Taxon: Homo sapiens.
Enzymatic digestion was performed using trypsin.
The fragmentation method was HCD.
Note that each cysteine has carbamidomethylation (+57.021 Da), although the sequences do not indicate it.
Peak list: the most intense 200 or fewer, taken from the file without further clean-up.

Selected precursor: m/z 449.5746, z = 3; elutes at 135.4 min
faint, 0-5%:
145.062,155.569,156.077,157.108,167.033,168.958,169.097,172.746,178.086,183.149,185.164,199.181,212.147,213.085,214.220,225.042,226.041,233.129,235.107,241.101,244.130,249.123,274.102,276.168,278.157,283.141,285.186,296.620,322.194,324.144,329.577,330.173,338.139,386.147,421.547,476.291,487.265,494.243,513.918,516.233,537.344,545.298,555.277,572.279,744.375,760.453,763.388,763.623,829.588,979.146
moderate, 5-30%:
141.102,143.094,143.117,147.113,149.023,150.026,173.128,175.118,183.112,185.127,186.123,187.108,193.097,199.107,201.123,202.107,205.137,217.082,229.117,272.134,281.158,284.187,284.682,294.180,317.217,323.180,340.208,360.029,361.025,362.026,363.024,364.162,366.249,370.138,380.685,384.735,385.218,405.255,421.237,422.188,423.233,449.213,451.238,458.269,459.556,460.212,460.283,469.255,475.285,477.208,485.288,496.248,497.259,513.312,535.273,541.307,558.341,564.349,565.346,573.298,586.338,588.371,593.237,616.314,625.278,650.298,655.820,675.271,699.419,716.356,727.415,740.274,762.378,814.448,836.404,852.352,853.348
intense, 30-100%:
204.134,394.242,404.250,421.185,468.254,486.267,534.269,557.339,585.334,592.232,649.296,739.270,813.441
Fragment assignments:
147.113 → y1 +K
204.134 → y2 +G
364.162 → y3 +C
421.185 → y4 +G
534.269 → y5 +L
649.296 → y6 +D
762.378 → y7 +L
272.134 → b2 +RD
385.218 → b3 +I
486.267 → b4 +T
585.334 → b5 +V
813.441 → b7 +LD
186.123 → y2-18
187.108 → y2-17
744.375 → y7-18
468.254 → b4-18
458.269 → a4
557.339 → a5
205.137 → y2+i
422.188 → y4+i
469.255 → b4-18+i
535.273 → y5+i
558.341 → a5+i
586.338 → b5+i
650.298 → y6+i
763.388 → y7+i
814.448 → b7+i
First choice: RDITVLDLGCGK
Probability: 99%
Calculated monoisotopic mass: 1345.7024 Da; Share of listed intensity explained: 43%; Bond coverage: 10 of 11; Source protein: mRNA cap guanine-N(7) methyltransferase (RNMT, O43148); Organism: Homo sapiens; Order not fixed by the main ion series: R1-D2